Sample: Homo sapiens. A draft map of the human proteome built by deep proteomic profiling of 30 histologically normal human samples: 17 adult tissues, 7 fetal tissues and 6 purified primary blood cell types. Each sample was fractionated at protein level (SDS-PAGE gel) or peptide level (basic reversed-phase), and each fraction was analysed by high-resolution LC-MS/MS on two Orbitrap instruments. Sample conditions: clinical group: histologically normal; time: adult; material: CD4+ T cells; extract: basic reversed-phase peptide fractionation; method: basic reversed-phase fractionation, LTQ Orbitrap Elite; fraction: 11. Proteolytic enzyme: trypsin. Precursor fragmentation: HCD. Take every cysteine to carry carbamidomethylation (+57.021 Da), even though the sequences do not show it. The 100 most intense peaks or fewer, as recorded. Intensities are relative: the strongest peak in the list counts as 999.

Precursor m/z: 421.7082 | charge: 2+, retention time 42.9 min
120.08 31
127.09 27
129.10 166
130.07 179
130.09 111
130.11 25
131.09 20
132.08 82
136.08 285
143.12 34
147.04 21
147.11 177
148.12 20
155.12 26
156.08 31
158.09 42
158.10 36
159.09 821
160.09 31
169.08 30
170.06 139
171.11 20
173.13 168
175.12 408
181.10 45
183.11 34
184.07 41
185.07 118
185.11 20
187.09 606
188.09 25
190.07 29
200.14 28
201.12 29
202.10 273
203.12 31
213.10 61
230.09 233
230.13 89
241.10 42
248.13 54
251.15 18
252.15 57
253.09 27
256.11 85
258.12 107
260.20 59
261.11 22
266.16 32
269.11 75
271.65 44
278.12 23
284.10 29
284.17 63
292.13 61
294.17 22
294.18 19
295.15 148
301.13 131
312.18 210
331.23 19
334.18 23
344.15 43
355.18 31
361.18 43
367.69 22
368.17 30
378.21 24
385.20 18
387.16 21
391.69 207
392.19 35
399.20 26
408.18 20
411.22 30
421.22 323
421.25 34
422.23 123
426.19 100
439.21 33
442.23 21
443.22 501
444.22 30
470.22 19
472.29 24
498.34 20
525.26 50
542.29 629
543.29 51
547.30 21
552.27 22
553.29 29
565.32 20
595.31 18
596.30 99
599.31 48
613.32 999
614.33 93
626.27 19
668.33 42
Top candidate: [Carbamyl]-WAVMHR
Certainty: 99%
Competing matches: none in contention
Modifications: carbamylation on the N-terminus
Monoisotopic mass: 841.4017 Da
Precursor error: +0.1 ppm
Bond coverage: 5 of 5
Organism: Homo sapiens
Observed mass: 841.402 Da
Order not fixed by the main ion series: none
Annotated peaks: 143.12 int AV-CO, 158.09 y1-NH3, 159.09 immonium W, 160.09 immonium W iso1, 171.11 int AV, 175.12 y1, 202.10 a1, 230.09 b1, 269.11 int MH, 271.65 y4++, 294.17 y2-H2O, 295.15 y2-NH3, 301.13 b2, 312.18 y2, 368.17 int VMH, 426.19 y3-NH3, 439.21 int AVMH, 443.22 y3, 444.22 y3 iso1, 525.26 y4-NH3, 542.29 y4, 543.29 y4 iso1, 596.30 y5-NH3, 613.32 y5, 614.33 y5 iso1